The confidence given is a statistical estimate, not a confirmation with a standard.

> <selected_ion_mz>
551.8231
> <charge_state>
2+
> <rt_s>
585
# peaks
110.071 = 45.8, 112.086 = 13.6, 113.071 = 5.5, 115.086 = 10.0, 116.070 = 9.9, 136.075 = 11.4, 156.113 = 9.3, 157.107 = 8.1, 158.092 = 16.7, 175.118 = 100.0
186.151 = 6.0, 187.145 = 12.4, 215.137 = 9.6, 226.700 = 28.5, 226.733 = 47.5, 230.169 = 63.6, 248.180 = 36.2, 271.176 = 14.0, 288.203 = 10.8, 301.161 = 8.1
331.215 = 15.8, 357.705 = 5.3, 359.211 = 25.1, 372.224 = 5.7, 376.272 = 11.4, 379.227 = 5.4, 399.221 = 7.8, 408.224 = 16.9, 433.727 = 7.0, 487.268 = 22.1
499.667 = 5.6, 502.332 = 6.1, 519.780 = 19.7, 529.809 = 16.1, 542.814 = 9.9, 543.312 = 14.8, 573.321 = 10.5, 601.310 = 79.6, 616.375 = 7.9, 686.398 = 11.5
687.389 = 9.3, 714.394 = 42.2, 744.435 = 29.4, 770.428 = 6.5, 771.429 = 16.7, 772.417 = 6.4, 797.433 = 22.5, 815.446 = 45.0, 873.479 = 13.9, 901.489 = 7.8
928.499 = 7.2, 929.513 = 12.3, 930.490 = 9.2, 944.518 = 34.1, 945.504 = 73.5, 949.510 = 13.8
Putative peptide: (tmt)-EQNITIR
Conf.: near certain, 99%
Could also be: none close
Elemental formula: C44[13C]4H84N13[15N]O15 | Precursor mass error: -2.6 ppm | Share of listed intensity explained: 53% | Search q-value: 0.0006 | Precursor neutral mass: 1101.632 Da | Stretches of unproven order: none
Matched peaks: 112.086: imm R-NH3 | 157.107: y1-H2O | 158.092: y1-NH3 | 175.118: y1 | 187.145: int IT-CO | 215.137: int IT | 230.169: cleaved tag | 271.176: y2-NH3 | 288.203: y2 | 331.215: a1 | 359.211: b1 | 372.224: y3-NH3 | 487.268: b2 | 502.332: y4 | 542.814: precursor-H2O++ | 543.312: precursor-NH3++ | 573.321: a3 | 601.310: b3 | 616.375: y5 | 686.398: a4 | 714.394: b4 | 744.435: y6 | 797.433: b5-H2O | 815.446: b5

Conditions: The origin of the sample is Arabidopsis thaliana. Enzyme used for proteolysis: trypsin. Measured on Q Exactive (HCD).